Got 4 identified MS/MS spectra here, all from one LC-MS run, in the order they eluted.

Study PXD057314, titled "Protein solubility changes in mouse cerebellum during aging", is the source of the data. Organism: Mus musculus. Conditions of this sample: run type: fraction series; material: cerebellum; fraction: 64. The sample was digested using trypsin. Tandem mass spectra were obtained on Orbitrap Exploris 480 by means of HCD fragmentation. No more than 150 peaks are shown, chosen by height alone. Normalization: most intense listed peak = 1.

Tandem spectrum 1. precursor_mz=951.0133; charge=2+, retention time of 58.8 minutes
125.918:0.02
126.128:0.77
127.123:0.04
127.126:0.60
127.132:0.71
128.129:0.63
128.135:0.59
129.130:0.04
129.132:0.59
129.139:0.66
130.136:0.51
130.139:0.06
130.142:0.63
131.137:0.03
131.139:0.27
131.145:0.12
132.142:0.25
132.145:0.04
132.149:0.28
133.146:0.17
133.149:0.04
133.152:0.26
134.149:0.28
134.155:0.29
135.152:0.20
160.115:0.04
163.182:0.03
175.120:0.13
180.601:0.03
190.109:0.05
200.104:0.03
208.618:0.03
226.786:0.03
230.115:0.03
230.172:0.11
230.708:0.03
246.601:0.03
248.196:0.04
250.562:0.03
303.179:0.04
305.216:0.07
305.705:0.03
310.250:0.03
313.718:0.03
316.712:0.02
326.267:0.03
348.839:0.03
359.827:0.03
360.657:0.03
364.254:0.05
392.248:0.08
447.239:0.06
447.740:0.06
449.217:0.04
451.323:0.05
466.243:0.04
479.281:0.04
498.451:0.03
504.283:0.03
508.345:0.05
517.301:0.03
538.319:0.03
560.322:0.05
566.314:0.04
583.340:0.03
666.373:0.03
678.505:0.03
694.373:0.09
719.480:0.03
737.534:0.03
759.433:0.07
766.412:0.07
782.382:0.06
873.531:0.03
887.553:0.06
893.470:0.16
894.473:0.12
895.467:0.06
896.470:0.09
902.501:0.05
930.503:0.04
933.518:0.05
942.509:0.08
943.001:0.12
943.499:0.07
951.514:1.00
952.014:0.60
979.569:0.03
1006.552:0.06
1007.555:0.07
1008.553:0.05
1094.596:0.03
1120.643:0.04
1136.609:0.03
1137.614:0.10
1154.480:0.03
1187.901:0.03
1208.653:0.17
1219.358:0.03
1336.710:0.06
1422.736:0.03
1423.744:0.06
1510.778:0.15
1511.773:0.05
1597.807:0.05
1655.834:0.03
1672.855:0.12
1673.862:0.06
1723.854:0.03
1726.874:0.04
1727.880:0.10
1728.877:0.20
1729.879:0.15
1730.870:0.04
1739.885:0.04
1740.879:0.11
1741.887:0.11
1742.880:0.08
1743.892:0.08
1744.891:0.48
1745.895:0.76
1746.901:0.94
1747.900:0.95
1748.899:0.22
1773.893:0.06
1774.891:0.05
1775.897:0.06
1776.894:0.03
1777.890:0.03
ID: [TMTpro]-SSSQAQILSTQYQR
Certainty: 0.99
Could also be: none
Cleavages seen: 11 of 13
Protein's organism: Mus musculus
Ions assigned: 126.128 [tag reporter], 127.123 [tag reporter], 127.126 [tag reporter], 127.132 [tag reporter], 128.129 [tag reporter], 128.135 [tag reporter], 129.130 [tag reporter], 129.132 [tag reporter], 129.139 [tag reporter], 130.136 [tag reporter], 130.139 [tag reporter], 130.142 [tag reporter], 131.137 [tag reporter], 131.139 [tag reporter], 131.145 [tag reporter], 132.142 [tag reporter], 132.145 [tag reporter], 132.149 [tag reporter], 133.146 [tag reporter], 133.149 [tag reporter], 133.152 [tag reporter], 134.149 [tag reporter], 134.155 [tag reporter], 135.152 [tag reporter], 175.120 [y1], 303.179 [y2], 305.216 [whole tag], 364.254 [a1], 392.248 [b1], 449.217 [y3-NH3], 466.243 [y3], 479.281 [b2], 538.319 [a3], 566.314 [b3], 666.373 [a4], 694.373 [b4], 782.382 [y6], 893.470 [b6], 894.473 [b6 isotope], 1006.552 [b7], 1007.555 [b7 isotope], 1008.553 [b7 2nd isotope], 1136.609 [y9], 1422.736 [y12]

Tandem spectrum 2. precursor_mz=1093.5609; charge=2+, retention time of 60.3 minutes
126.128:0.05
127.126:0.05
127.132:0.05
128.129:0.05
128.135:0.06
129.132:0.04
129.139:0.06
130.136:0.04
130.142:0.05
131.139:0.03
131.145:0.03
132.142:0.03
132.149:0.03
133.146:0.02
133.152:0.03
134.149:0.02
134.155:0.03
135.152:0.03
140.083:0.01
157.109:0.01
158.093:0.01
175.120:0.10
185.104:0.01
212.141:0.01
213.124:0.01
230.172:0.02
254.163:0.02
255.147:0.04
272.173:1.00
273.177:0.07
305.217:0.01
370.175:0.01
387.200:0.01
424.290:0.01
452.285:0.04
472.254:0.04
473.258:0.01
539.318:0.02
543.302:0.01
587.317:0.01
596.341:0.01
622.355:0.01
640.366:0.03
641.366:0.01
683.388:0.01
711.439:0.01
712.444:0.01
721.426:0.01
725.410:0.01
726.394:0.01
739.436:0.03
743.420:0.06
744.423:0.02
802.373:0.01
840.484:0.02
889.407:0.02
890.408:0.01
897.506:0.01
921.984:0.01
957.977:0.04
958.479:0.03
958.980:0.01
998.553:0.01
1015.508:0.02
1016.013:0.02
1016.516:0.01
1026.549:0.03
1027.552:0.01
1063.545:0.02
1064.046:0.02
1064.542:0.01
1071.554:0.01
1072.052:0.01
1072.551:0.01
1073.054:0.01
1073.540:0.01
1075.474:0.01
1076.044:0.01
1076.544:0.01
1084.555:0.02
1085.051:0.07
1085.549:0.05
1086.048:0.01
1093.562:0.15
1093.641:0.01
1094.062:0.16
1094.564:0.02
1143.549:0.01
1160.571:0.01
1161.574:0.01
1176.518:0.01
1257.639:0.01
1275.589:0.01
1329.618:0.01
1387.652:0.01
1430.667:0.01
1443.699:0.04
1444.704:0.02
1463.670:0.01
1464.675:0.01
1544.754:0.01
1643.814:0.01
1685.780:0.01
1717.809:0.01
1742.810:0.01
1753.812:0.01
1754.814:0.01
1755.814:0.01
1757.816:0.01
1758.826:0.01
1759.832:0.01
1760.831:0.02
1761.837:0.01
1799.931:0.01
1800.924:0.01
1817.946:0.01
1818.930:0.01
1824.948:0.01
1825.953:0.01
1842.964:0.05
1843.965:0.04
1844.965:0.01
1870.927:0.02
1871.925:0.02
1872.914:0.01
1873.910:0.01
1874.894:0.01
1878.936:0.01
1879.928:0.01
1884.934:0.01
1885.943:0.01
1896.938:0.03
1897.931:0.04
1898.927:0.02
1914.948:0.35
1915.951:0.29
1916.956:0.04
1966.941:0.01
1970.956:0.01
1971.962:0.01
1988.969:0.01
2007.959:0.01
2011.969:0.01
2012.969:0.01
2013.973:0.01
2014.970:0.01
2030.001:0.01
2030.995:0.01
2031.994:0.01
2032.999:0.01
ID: [TMTpro]-FSTVTGESGSADTVRDPR
Certainty: 0.99
Could also be: none
Cleavages seen: 15 of 17
Protein's organism: Mus musculus
Ions assigned: 126.128 [tag reporter], 127.126 [tag reporter], 127.132 [tag reporter], 128.129 [tag reporter], 128.135 [tag reporter], 129.132 [tag reporter], 129.139 [tag reporter], 130.136 [tag reporter], 130.142 [tag reporter], 131.139 [tag reporter], 131.145 [tag reporter], 132.142 [tag reporter], 132.149 [tag reporter], 133.146 [tag reporter], 133.152 [tag reporter], 134.149 [tag reporter], 134.155 [tag reporter], 135.152 [tag reporter], 157.109 [y1-H2O], 158.093 [y1-NH3], 175.120 [y1], 254.163 [y2-H2O], 255.147 [y2-NH3], 272.173 [y2], 273.177 [y2 isotope], 305.217 [whole tag], 370.175 [y3-NH3], 387.200 [y3], 424.290 [a1], 452.285 [b1], 472.254 [internal-DTVR], 473.258 [internal-DTVR isotope], 539.318 [b2], 543.302 [y4], 622.355 [b3-H2O], 640.366 [b3], 641.366 [b3 isotope], 711.439 [a4], 712.444 [a4 isotope], 721.426 [b4-H2O], 725.410 [y6-H2O], 726.394 [y6-NH3], 739.436 [b4], 743.420 [y6], 744.423 [y6 isotope], 840.484 [b5], 897.506 [b6], 957.977 [b16²⁺], 958.479 [b16²⁺ isotope], 958.980 [b16²⁺ 2nd isotope], 998.553 [a7], 1026.549 [b7], 1027.552 [b7 isotope], 1073.540 [y10], 1084.555 [precursor-H2O²⁺], 1085.051 [precursor-NH3²⁺], 1085.549 [precursor-NH3²⁺ isotope], 1086.048 [precursor-NH3²⁺ 2nd isotope], 1093.562 [precursor²⁺], 1094.062 [precursor²⁺ isotope], 1094.564 [precursor²⁺ 2nd isotope], 1143.549 [y11-NH3], 1160.571 [y11], 1161.574 [y11 isotope], 1257.639 [b10], 1329.618 [y13-NH3], 1430.667 [y14-NH3], 1443.699 [b12], 1444.704 [b12 isotope], 1544.754 [b13], 1643.814 [b14], 1717.809 [y17-NH3], 1799.931 [b15], 1800.924 [b15 isotope], 1896.938 [b16-H2O], 1897.931 [b16-H2O isotope], 1898.927 [b16-H2O 2nd isotope], 1914.948 [b16], 1915.951 [b16 isotope], 1916.956 [b16 2nd isotope]

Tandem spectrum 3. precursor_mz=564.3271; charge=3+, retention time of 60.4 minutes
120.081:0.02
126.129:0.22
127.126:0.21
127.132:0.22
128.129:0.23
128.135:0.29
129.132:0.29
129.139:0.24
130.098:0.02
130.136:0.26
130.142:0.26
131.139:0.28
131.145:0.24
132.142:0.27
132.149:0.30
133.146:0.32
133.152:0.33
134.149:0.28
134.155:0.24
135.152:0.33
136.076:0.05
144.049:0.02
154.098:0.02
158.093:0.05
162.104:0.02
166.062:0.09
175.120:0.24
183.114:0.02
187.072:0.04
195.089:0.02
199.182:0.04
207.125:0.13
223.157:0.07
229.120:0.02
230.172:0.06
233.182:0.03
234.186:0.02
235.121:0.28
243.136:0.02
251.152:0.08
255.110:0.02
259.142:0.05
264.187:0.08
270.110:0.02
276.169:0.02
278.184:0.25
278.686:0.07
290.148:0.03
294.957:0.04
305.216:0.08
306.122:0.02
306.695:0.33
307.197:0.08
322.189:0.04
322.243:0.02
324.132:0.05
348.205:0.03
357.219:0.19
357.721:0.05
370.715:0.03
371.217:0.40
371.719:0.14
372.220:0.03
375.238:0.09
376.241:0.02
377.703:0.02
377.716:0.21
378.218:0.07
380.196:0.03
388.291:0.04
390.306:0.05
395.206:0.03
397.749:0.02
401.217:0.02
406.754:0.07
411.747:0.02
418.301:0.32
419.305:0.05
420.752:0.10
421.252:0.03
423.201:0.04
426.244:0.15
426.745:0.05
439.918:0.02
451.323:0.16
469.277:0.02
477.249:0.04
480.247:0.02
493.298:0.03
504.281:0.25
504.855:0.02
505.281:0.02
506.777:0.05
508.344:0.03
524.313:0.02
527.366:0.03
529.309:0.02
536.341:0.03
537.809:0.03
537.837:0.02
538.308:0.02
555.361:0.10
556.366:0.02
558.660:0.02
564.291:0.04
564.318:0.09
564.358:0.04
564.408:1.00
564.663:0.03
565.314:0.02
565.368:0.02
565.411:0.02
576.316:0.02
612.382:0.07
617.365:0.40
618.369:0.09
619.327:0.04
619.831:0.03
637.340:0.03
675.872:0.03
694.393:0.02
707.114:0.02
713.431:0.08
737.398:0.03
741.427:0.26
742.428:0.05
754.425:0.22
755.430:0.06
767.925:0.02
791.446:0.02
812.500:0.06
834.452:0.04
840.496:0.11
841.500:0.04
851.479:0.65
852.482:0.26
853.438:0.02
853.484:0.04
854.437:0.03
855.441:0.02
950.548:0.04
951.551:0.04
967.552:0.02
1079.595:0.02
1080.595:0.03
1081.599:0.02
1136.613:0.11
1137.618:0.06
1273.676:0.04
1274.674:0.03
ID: [TMTpro]-LHGEVPHIEVTR
Certainty: 0.99
Could also be: none
Cleavages seen: 11 of 11
Protein's organism: Mus musculus
Ions assigned: 126.129 [tag reporter], 127.126 [tag reporter], 127.132 [tag reporter], 128.129 [tag reporter], 128.135 [tag reporter], 129.132 [tag reporter], 129.139 [tag reporter], 130.136 [tag reporter], 130.142 [tag reporter], 131.139 [tag reporter], 131.145 [tag reporter], 132.142 [tag reporter], 132.149 [tag reporter], 133.146 [tag reporter], 133.152 [tag reporter], 134.149 [tag reporter], 134.155 [tag reporter], 135.152 [tag reporter], 158.093 [y1-NH3], 175.120 [y1], 187.072 [internal-GE], 195.089 [internal-HG], 207.125 [internal-PH-CO], 223.157 [internal-HI-CO], 229.120 [internal-EV], 235.121 [internal-PH], 243.136 [internal-IE], 251.152 [internal-HI], 259.142 [y2-NH3], 276.169 [y2], 278.184 [b2²⁺], 278.686 [b2²⁺ isotope], 305.216 [whole tag], 306.122 [internal-HGE-H2O], 306.695 [b3²⁺], 307.197 [b3²⁺ isotope], 324.132 [internal-HGE], 348.205 [internal-PHI], 371.217 [b4²⁺], 371.719 [b4²⁺ isotope], 372.220 [b4²⁺ 2nd isotope], 375.238 [y3], 376.241 [y3 isotope], 377.716 [y6²⁺], 378.218 [y6²⁺ isotope], 380.196 [internal-HIE], 390.306 [a1], 411.747 [b5-H2O²⁺], 418.301 [b1], 419.305 [b1 isotope], 420.752 [b5²⁺], 421.252 [b5²⁺ isotope], 423.201 [internal-HGEV], 426.244 [y7²⁺], 426.745 [y7²⁺ isotope], 469.277 [b6²⁺], 477.249 [internal-PHIE], 504.281 [y4], 505.281 [y4 isotope], 527.366 [a2], 537.809 [b7²⁺], 538.308 [b7²⁺ isotope], 555.361 [b2], 556.366 [b2 isotope], 576.316 [internal-PHIEV], 612.382 [b3], 617.365 [y5], 618.369 [y5 isotope], 637.340 [y11²⁺], 713.431 [a4], 737.398 [y6-NH3], 741.427 [b4], 742.428 [b4 isotope], 754.425 [y6], 755.430 [y6 isotope], 812.500 [a5], 834.452 [y7-NH3], 840.496 [b5], 841.500 [b5 isotope], 851.479 [y7], 852.482 [y7 isotope], 853.484 [y7 2nd isotope], 950.548 [y8], 951.551 [y8 isotope], 1079.595 [y9], 1080.595 [y9 isotope], 1081.599 [y9 2nd isotope], 1136.613 [y10], 1137.618 [y10 isotope], 1273.676 [y11], 1274.674 [y11 isotope]

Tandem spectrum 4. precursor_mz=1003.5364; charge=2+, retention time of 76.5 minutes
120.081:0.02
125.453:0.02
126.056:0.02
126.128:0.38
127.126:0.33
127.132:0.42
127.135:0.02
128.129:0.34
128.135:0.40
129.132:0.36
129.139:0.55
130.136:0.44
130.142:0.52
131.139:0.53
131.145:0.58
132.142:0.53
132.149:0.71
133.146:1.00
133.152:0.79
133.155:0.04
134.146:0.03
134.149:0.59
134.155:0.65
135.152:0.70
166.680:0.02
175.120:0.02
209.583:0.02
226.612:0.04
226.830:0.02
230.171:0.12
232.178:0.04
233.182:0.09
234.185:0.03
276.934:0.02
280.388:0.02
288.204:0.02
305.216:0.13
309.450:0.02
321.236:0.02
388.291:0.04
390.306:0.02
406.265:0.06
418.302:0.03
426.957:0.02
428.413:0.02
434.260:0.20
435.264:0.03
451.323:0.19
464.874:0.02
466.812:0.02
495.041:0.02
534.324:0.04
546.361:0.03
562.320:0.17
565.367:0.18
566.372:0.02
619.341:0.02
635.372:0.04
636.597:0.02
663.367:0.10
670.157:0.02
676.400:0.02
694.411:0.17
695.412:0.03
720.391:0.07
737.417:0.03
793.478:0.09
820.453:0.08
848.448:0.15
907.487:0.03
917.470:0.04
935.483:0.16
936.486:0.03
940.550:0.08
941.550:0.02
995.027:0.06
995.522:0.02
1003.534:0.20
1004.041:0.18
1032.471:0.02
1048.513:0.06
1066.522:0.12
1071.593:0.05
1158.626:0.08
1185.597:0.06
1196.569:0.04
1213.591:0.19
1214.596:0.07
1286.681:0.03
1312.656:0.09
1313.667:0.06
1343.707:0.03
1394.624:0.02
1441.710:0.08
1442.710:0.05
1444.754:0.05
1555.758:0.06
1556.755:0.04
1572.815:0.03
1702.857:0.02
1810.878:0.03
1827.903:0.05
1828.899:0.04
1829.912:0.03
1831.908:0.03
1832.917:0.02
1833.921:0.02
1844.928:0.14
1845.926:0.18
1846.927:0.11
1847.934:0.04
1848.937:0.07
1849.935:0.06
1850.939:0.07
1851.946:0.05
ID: [TMTpro]-EQTGQSMFVENK[TMTpro]
Certainty: 0.99
Could also be: none
Cleavages seen: 11 of 11
Protein's organism: Mus musculus
Ions assigned: 120.081 [immonium F], 126.128 [tag reporter], 127.126 [tag reporter], 127.132 [tag reporter], 127.135 [tag reporter], 128.129 [tag reporter], 128.135 [tag reporter], 129.132 [tag reporter], 129.139 [tag reporter], 130.136 [tag reporter], 130.142 [tag reporter], 131.139 [tag reporter], 131.145 [tag reporter], 132.142 [tag reporter], 132.149 [tag reporter], 133.146 [tag reporter], 133.152 [tag reporter], 133.155 [tag reporter], 134.146 [tag reporter], 134.149 [tag reporter], 134.155 [tag reporter], 135.152 [tag reporter], 305.216 [whole tag], 406.265 [a1], 434.260 [b1], 435.264 [b1 isotope], 451.323 [y1], 534.324 [a2], 562.320 [b2], 565.367 [y2], 566.372 [y2 isotope], 635.372 [a3], 663.367 [b3], 676.400 [y3-H2O], 694.411 [y3], 695.412 [y3 isotope], 720.391 [b4], 793.478 [y4], 820.453 [a5], 848.448 [b5], 907.487 [a6], 917.470 [b6-H2O], 935.483 [b6], 936.486 [b6 isotope], 940.550 [y5], 941.550 [y5 isotope], 995.027 [precursor-NH3²⁺], 995.522 [precursor-NH3²⁺ isotope], 1003.534 [precursor²⁺], 1004.041 [precursor²⁺ isotope], 1048.513 [b7-H2O], 1066.522 [b7], 1071.593 [y6], 1158.626 [y7], 1185.597 [a8], 1196.569 [b8-NH3], 1213.591 [b8], 1214.596 [b8 isotope], 1286.681 [y8], 1312.656 [b9], 1313.667 [b9 isotope], 1343.707 [y9], 1441.710 [b10], 1442.710 [b10 isotope], 1444.754 [y10], 1555.758 [b11], 1556.755 [b11 isotope], 1572.815 [y11]